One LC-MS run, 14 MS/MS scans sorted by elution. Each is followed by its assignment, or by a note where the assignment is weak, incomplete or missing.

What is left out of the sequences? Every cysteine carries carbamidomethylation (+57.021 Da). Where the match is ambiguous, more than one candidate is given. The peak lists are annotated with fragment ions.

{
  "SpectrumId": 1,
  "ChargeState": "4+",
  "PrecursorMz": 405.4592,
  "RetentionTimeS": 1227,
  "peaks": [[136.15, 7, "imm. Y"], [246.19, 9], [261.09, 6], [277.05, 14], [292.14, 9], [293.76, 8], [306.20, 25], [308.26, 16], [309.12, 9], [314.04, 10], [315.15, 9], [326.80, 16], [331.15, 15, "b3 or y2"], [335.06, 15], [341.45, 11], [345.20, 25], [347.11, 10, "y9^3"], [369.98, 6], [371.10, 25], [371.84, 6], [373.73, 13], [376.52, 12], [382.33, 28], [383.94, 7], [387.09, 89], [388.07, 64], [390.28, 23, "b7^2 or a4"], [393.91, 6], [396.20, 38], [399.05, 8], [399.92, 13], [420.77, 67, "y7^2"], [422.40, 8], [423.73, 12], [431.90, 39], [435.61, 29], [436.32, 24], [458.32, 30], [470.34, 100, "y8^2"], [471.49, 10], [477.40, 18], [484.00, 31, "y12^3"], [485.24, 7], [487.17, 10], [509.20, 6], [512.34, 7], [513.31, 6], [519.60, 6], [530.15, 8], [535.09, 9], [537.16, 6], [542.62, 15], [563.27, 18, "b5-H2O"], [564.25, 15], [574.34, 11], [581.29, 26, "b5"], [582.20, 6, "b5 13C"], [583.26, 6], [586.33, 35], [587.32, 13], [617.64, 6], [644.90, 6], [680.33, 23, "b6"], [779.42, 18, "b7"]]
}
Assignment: LGCSYVVVGHSERR, probability 99%
Modifications: only the fixed ones | Chemical formula: C68H111N23O21S | Bond coverage: 4 of 13 | From protein: Triosephosphate isomerase (tpiA, U1GGV1) | Precursor neutral mass: 1617.808 Da | Order taken from the database: L1-G2, C3-Y5, V8-R14

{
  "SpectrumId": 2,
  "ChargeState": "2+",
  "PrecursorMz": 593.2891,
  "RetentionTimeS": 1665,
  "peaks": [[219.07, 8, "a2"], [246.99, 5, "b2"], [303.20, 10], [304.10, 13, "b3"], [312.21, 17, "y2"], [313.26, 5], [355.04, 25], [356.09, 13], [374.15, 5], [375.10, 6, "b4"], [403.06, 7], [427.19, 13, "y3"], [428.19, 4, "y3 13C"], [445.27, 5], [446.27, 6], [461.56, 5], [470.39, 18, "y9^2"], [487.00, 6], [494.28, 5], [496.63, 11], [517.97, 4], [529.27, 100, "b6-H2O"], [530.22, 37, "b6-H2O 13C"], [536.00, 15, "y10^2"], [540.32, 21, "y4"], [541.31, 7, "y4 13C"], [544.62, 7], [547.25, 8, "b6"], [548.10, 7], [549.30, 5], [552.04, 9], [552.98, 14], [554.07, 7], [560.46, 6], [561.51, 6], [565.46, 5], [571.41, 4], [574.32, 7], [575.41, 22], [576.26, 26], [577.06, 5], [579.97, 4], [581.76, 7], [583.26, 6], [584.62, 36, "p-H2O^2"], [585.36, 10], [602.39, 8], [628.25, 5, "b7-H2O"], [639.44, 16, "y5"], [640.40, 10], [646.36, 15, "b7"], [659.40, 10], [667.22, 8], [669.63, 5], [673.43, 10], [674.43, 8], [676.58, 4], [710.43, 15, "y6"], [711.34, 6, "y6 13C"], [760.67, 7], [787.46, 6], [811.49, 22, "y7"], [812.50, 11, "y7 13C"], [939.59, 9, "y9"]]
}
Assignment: DMGATAVIDHR, probability 99%
Modifications: none | Chemical formula: C48H80N16O17S | Bond coverage: 9 of 10 | Precursor neutral mass: 1184.564 Da | Order taken from the database: H10-R11

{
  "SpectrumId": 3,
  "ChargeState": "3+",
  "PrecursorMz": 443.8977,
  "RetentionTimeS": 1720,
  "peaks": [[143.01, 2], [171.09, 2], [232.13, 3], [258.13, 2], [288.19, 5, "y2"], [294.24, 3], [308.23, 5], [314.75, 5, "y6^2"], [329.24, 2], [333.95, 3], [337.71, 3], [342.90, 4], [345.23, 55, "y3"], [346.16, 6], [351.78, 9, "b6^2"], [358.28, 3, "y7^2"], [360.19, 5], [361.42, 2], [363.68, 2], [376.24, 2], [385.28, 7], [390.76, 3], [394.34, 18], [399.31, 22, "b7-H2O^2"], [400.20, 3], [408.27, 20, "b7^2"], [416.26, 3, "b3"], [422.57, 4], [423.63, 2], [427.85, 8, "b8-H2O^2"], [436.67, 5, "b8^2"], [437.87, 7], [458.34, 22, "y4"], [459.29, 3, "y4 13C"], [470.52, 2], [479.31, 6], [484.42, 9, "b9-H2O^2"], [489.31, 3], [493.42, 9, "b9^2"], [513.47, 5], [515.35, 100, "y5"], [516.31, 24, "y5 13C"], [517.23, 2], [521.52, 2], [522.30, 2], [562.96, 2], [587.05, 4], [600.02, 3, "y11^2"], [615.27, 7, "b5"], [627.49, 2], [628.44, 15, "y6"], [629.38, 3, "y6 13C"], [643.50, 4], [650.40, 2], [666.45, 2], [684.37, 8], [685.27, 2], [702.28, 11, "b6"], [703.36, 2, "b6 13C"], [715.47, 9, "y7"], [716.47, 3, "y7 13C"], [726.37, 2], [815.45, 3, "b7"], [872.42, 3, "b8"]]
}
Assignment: MM(ox)HQASIGLGIR, probability 75%; else M(ox)MHQASIGLGIR, probability 25%
From protein: N5-carboxyaminoimidazole ribonucleotide synthase (purK, A0A9X5LRX1) | Precursor neutral mass: 1328.671 Da

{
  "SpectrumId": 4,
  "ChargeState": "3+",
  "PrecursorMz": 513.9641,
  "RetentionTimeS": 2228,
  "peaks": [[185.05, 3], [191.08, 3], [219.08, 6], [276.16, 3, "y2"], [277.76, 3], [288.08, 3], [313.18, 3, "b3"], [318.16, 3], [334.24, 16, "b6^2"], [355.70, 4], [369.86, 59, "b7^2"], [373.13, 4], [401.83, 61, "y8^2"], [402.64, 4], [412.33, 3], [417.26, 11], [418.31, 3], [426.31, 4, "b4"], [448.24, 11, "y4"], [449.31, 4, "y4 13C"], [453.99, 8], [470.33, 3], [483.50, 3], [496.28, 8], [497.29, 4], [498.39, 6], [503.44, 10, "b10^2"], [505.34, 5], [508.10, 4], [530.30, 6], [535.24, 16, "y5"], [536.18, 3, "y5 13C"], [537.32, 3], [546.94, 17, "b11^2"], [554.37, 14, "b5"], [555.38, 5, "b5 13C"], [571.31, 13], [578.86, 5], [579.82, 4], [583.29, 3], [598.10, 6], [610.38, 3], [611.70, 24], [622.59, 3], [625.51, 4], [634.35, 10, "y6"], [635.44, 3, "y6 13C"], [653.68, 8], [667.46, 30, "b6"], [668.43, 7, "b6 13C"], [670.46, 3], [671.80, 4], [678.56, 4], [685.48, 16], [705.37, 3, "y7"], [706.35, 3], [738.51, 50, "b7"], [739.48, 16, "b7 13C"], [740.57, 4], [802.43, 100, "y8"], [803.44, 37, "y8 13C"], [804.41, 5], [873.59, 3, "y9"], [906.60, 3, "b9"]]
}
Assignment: KLALQIAPAVSGDEK, probability 99%
Modifications: none | Chemical formula: C68H118N18O22 | Bond coverage: 10 of 14 | From protein: Glucose-6-phosphate isomerase (pgi, A0A9X5R2Z1) | Precursor neutral mass: 1538.870 Da | Order taken from the database: K1-A3, G12-D13, E14-K15

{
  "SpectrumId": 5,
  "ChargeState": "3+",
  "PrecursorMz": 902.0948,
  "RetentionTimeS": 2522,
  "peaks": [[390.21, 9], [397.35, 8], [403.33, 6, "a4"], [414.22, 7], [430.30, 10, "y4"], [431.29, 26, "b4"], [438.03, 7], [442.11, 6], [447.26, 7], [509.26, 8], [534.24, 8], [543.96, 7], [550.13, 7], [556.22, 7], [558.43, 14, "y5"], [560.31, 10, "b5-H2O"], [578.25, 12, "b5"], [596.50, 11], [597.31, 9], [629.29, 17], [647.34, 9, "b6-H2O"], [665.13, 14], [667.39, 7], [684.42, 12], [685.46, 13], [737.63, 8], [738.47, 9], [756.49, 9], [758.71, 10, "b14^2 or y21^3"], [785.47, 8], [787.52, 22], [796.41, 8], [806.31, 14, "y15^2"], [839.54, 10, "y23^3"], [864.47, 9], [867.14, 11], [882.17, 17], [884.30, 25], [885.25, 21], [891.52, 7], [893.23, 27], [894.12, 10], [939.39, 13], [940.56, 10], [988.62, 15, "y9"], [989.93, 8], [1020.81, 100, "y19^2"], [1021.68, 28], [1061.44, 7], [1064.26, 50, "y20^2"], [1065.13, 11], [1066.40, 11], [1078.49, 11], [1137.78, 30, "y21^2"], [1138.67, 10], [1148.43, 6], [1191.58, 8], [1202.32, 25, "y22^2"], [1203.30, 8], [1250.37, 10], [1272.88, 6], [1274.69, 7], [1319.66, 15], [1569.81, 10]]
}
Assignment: STIEFSPSDEHTQGSLDEADKAIAR, probability 90%
Modifications: none | Chemical formula: C113H178N32O45 | Bond coverage: 9 of 24 | From protein: Cysteine--tRNA ligase (cysS, U1GFK1) | Precursor neutral mass: 2703.263 Da | Order taken from the database: S1-T2, P7-E10, H11-L16, D17-D20, A22-R25

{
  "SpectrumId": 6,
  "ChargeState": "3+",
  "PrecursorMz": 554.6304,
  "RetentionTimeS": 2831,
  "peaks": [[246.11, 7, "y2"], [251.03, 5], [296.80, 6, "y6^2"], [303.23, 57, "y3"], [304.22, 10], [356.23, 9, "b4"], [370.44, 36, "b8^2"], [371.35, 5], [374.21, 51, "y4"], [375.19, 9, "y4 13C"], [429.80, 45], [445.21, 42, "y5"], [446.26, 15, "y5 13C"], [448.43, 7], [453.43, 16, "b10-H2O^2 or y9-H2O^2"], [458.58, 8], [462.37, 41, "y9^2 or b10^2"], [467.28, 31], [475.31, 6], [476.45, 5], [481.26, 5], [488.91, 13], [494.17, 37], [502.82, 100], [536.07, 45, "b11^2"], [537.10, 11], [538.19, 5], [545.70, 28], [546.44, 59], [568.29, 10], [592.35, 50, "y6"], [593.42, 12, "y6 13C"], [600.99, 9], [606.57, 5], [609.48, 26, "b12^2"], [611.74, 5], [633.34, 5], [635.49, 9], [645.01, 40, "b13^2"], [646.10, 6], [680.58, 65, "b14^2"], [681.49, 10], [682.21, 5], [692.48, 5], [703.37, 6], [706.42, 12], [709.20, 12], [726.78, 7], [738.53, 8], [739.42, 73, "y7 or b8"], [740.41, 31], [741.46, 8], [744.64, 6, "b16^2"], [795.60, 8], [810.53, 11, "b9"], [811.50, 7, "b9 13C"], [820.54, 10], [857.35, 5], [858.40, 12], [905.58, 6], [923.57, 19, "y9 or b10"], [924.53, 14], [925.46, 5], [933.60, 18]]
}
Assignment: KVGANPGDAIFFAAGAR, probability 99%
Modifications: none | Chemical formula: C75H116N22O21 | Bond coverage: 9 of 16 | From protein: Aspartate--tRNA(Asp/Asn) ligase (aspS, U1FEL5) | Precursor neutral mass: 1660.869 Da | Order taken from the database: K1-A4, N5-D8, I10-F11

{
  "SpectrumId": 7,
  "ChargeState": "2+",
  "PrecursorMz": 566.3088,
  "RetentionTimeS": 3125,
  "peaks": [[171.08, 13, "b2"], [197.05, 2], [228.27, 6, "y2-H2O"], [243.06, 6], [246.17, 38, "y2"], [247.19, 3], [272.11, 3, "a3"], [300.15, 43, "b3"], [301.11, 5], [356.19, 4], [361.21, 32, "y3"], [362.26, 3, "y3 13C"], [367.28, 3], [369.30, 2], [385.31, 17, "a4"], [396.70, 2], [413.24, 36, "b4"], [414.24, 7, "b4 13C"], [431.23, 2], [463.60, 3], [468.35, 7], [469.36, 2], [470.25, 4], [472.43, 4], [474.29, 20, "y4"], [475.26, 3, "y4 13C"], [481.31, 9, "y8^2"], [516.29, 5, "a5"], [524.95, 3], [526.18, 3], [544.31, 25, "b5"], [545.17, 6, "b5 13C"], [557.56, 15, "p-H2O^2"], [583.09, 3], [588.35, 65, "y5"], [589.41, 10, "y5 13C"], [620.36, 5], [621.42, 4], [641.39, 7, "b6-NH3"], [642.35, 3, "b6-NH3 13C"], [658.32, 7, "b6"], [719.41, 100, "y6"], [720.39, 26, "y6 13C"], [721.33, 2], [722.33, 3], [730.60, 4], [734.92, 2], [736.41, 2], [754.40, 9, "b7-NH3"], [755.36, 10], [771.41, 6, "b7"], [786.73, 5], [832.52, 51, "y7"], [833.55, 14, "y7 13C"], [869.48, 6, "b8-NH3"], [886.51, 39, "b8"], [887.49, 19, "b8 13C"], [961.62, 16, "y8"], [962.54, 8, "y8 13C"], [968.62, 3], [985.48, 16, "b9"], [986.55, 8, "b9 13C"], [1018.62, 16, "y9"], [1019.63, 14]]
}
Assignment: LGELMNLDVK, probability 99%
Modifications: none | Chemical formula: C49H86N12O16S | Bond coverage: 9 of 9 | From protein: Phosphoglycerate kinase (pgk, U1F9C7) | Precursor neutral mass: 1130.603 Da | Order taken from the database: none

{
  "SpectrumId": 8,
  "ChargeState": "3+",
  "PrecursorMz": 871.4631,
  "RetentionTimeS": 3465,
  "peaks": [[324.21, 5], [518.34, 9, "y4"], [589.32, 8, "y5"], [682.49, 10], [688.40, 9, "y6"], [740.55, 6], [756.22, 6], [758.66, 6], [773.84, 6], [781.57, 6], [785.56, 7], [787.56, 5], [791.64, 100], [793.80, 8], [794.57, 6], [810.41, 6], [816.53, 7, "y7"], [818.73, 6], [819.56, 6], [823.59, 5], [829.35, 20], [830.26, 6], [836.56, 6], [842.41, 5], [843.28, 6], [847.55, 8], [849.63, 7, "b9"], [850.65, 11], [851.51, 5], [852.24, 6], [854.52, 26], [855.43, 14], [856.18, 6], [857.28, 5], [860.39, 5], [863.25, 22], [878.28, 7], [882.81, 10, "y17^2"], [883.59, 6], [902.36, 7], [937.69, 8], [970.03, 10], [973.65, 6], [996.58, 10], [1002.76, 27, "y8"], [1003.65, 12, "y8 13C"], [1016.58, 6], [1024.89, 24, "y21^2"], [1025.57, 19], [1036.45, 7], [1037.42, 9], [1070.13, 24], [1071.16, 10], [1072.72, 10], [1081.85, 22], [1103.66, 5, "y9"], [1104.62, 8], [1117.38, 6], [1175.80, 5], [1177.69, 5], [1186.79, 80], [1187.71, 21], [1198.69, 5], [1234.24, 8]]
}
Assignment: KIPLLGGGIGAGTDGMATWQVAHYAK, probability 90%
Modifications: none | Chemical formula: C118H186N32O33S | Bond coverage: 8 of 25 | From protein: EcsC family protein (L860_09055, A0A9X5R0P3) | Precursor neutral mass: 2611.367 Da | Order taken from the database: K1-L5, G6-I9, G10-A17, H23-K26

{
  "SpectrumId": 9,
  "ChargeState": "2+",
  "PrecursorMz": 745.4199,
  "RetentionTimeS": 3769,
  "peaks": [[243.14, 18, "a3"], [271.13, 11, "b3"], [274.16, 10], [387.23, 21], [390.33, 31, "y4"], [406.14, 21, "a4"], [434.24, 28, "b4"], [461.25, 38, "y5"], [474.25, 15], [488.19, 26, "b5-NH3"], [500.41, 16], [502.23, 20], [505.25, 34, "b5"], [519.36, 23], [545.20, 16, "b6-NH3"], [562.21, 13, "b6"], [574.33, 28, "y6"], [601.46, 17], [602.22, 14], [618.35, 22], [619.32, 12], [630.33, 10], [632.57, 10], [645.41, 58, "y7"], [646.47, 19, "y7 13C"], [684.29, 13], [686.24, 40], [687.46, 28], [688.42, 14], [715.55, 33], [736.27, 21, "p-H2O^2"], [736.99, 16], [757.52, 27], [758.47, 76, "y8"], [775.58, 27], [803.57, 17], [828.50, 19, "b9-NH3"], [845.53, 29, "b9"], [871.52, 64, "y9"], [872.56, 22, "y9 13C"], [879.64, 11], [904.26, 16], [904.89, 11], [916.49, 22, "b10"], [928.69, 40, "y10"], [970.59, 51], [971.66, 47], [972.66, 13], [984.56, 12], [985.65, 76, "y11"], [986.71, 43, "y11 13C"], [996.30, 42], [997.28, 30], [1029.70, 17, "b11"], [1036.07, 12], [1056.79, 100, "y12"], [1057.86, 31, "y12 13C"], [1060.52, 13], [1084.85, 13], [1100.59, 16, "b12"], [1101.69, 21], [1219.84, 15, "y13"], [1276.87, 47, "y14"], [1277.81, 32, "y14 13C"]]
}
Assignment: NVGYAGGLLAIATAAK, probability 90%
Modifications: none | Chemical formula: C67H112N18O20 | Bond coverage: 11 of 15 | Precursor neutral mass: 1488.825 Da | Order taken from the database: N1-V2, T13-K16

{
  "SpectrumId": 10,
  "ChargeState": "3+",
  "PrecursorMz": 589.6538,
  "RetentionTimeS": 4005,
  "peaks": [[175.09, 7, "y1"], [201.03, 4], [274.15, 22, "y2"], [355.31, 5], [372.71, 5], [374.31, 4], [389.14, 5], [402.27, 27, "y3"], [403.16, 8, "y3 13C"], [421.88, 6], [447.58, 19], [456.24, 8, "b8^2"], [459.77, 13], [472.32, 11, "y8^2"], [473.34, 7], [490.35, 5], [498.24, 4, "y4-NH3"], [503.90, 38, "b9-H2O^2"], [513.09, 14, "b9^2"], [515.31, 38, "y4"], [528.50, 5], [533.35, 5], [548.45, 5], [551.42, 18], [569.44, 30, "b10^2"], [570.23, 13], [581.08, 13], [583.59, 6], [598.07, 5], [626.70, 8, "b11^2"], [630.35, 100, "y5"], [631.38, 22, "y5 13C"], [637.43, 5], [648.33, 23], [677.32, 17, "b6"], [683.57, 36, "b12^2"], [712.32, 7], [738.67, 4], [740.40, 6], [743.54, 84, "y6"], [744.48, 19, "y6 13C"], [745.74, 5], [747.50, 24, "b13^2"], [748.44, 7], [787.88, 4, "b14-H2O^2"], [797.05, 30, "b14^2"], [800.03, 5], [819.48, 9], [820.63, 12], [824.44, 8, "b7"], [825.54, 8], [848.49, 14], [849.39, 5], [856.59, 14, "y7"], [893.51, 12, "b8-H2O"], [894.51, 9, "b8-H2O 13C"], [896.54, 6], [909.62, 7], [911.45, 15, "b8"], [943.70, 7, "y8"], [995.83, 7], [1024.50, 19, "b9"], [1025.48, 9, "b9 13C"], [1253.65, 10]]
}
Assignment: HAEPLEFSLIDLQVR, probability 99%
Modifications: none | Chemical formula: C80H127N21O24 | Bond coverage: 9 of 14 | From protein: Succinate dehydrogenase (sdhA, A0A9X5LTU8) | Precursor neutral mass: 1765.940 Da | Order taken from the database: H1-E6

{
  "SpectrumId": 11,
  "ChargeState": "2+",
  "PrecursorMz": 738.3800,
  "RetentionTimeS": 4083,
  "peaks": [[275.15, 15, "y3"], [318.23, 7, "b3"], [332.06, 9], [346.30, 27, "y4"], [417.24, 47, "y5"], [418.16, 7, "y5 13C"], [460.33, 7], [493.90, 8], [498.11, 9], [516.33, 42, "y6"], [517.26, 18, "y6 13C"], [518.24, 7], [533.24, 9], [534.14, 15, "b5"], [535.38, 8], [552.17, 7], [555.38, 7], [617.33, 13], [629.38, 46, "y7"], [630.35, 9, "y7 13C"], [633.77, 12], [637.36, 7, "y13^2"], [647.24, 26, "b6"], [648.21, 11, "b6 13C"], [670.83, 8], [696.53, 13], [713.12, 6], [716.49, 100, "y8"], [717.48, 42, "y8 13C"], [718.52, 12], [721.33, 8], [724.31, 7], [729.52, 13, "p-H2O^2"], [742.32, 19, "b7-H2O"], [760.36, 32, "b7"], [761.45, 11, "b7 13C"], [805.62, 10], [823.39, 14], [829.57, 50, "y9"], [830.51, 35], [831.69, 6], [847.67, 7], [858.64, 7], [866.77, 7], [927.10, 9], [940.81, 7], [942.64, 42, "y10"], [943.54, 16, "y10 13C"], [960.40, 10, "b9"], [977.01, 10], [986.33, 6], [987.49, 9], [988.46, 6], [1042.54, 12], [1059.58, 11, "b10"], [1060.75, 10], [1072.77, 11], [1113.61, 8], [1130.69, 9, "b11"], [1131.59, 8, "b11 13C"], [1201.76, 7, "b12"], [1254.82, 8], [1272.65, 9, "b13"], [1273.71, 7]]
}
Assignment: SDDSELLSIVAAAGK, probability 90%
Modifications: none | Chemical formula: C62H106N16O25 | Bond coverage: 11 of 14 | From protein: Biotin synthase (bioB, A0A9X5R0E4) | Precursor neutral mass: 1474.745 Da | Order taken from the database: S1-D2, S4-E5, G14-K15

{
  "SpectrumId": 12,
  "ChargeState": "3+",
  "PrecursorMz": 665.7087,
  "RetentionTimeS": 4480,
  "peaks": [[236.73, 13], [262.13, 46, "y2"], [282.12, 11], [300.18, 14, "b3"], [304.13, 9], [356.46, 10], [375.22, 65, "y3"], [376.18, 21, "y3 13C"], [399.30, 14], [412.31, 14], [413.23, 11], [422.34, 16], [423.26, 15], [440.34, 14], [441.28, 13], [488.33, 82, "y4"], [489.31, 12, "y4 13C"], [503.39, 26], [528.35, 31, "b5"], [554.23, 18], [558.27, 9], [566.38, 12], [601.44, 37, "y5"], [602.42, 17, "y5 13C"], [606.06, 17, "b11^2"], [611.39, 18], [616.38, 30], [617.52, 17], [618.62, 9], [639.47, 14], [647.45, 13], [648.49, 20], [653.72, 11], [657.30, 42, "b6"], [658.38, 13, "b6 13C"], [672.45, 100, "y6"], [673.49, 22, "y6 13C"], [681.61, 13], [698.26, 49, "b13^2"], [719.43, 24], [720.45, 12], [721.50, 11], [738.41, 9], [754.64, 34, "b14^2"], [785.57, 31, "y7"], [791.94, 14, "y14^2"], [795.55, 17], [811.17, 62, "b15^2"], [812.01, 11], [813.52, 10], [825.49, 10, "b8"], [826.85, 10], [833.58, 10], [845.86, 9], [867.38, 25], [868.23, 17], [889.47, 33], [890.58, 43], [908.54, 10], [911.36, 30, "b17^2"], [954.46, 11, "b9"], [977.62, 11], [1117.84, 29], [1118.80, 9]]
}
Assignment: VTVLDEPAEQQLALLLSR, probability 99%
Modifications: none | Chemical formula: C88H151N23O29 | Bond coverage: 13 of 17 | From protein: Arginine--tRNA ligase (argS, A0A9X5LTM4) | Precursor neutral mass: 1994.104 Da | Order taken from the database: V1-V3, P7-A8

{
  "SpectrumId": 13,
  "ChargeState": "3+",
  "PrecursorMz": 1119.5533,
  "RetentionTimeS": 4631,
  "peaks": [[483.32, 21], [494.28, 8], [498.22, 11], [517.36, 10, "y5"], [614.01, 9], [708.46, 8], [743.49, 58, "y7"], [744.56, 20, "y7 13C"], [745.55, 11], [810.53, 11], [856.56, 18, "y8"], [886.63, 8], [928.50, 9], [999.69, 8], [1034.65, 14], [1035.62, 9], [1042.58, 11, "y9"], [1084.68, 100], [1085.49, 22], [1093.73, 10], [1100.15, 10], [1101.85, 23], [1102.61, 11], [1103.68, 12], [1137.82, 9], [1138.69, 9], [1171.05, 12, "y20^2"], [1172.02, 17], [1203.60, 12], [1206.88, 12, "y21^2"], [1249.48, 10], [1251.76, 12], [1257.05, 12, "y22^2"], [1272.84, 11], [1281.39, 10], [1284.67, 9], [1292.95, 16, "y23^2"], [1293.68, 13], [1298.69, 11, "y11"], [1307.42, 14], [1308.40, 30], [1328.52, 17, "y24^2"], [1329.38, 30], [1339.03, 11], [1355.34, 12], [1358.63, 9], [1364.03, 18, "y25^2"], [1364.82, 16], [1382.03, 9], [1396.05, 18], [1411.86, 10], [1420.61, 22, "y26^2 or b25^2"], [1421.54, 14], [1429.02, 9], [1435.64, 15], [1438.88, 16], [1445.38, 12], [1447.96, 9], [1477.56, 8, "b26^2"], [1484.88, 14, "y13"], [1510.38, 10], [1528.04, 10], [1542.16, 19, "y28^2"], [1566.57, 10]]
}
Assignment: NCGWLAAATAAEYHAWVGEQQWLPEIGLSK, probability 90%
Modifications: only the fixed ones | Chemical formula: C153H222N40O44S | Bond coverage: 14 of 29 | From protein: Pyrophosphate--fructose 6-phosphate 1-phosphotransferase (pfp, U1FG64) | Precursor neutral mass: 3355.638 Da | Order taken from the database: N1-C2, G3-L5, A11-V17, G18-E19, P24-E25, G27-K30

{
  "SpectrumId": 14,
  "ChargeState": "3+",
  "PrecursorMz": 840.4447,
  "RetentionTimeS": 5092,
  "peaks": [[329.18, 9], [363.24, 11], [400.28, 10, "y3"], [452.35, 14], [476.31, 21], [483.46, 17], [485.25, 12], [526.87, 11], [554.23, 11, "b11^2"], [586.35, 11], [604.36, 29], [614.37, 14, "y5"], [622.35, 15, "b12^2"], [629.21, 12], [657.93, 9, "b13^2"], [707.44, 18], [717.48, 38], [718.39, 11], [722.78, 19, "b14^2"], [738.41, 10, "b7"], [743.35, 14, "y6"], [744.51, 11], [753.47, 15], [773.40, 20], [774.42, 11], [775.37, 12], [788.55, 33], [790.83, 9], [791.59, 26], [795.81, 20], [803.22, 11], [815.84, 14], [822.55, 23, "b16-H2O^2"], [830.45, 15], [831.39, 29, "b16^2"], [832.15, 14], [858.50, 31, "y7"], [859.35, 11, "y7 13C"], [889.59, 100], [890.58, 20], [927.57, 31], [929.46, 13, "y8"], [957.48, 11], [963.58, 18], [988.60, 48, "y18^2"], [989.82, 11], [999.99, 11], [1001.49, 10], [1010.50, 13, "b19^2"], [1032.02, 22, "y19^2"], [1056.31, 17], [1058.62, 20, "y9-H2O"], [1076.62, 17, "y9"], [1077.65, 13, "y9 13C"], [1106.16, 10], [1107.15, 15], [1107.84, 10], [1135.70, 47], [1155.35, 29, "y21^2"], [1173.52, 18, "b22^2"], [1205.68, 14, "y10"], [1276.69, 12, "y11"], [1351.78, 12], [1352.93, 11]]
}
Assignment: IPVFSGHGLVVHAEFADEITPQR, probability 99%
Modifications: none | Chemical formula: C115H175N31O33 | Bond coverage: 15 of 22 | From protein: Aspartate-semialdehyde dehydrogenase (asd, U1EYL2) | Precursor neutral mass: 2518.312 Da | Order taken from the database: I1-P2, V3-F4, G6-H7, G8-V11, P21-Q22

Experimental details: Sample from Cutibacterium granulosum DSM 20700. Digestion was done with trypsin. Recorded with CID fragmentation (instrument: Orbitrap Fusion Lumos). The fragment scans are low resolution (about ±0.5 m/z).